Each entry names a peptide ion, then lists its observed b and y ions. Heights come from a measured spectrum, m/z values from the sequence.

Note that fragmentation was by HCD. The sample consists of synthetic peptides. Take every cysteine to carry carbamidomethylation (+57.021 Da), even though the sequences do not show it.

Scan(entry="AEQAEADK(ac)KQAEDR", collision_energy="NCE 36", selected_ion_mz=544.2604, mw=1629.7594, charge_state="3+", MZ=[175.1190, 201.0870, 290.1459, 329.1456, 373.6932, 400.1827, 419.1885, 458.7460, 490.2256, 507.2485, 516.2595, 551.7780, 600.2624, 616.2993, 618.2842, 651.8179, 715.8472, 746.3792, 916.4847, 1013.4898, 1031.5116, 1102.5487, 1231.5913, 1302.6284], h=[67, 74, 32, 28, 12, 8, 28, 90, 74, 5, 32, 58, 16, 33, 100, 74, 13, 68, 36, 2, 28, 26, 11, 2], label=["y1", "b2", "y2", "b3", "y6(2+)", "b4", "y3", "y7(2+)", "y4", "b9(2+)", "y8(2+)", "y9(2+)", "b6", "y10(2+)", "y5", "y11(2+)", "y12(2+)", "y6", "y7", "b9", "y8", "y9", "y10", "y11"])

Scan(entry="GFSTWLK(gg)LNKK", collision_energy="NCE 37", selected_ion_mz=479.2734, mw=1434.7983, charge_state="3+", MZ=[147.1128, 205.0972, 275.2078, 389.2507, 429.2820, 502.3347, 522.3217, 572.8455, 616.3615, 744.4727, 857.5567, 1043.6360], h=[50, 31, 18, 51, 10, 69, 29, 10, 28, 100, 91, 33], label=["y1", "b2", "y2", "y3", "y6(2+)", "y4", "y7(2+)", "y8(2+)", "y9(2+)", "y5", "y6", "y7"])

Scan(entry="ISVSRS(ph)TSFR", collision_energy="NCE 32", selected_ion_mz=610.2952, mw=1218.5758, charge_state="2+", MZ=[175.1190, 201.1234, 322.1874, 387.2238, 409.2194, 417.1869, 460.7029, 510.2671, 553.7532, 677.2654, 710.3233, 898.4030, 1019.4670, 1045.4714, 1106.4990], h=[100, 40, 39, 3, 29, 6, 33, 81, 68, 11, 7, 4, 7, 6, 5], label=["y1", "b2", "y2", "b4", "y3", "y6(2+)", "y7(2+)", "y4", "y9(2+)", "y5", "b6", "b8", "y8", "b9", "y9"])